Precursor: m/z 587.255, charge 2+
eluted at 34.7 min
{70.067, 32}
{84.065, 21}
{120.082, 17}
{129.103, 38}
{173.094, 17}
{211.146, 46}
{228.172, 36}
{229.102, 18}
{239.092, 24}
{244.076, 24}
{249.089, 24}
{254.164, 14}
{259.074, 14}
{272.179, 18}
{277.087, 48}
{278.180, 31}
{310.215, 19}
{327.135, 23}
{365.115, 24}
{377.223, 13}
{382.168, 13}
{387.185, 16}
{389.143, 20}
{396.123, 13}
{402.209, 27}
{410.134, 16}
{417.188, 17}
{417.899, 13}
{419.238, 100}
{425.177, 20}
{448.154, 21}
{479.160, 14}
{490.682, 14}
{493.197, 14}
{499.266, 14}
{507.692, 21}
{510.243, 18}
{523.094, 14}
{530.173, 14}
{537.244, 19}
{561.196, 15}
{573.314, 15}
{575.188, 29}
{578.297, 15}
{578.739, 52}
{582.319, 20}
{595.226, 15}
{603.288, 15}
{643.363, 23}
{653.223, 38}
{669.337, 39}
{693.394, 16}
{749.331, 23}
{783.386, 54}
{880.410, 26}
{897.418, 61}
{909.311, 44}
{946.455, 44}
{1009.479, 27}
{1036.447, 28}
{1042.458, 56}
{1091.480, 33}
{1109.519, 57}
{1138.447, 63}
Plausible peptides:
- M[Oxidation]ENNSYPRF: near certain
Modifications: oxidation on M1
Formula: C50H72N14O17S
Calculated mass: 1172.4921 Da
Matched intensity: 30%
Cleavages seen: 4 of 8
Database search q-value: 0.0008
From protein: Regulator of G-protein signaling 2 (RGS2, P41220)
Order taken from the database: M1-E2, S5-Y6, P7-F9
Peak identities: 419.24 [y3], 669.34 [y5], 783.39 [y6], 897.42 [y7], 277.09 [b2], 402.21 [y3-NH3], 880.41 [y7-NH3], 259.07 [b2-H2O], 575.19 [b5-NH3], 249.09 [a2], 578.74 [p-NH3++], 70.07 [Imm-P], 120.08 [Imm-F]

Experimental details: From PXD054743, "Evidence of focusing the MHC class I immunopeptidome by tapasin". This sample is of Homo sapiens origin. Recorded for this sample: strain: LCL 721.220; material: B-lymphoblast cell line; genotype: HLA-B*44:05 with tapasin; extract: MHC class I immunoaffinity purified peptides, acid eluted; fraction: 4. Undigested sample; no protease applied. Note that the instrument was TripleTOF 5600.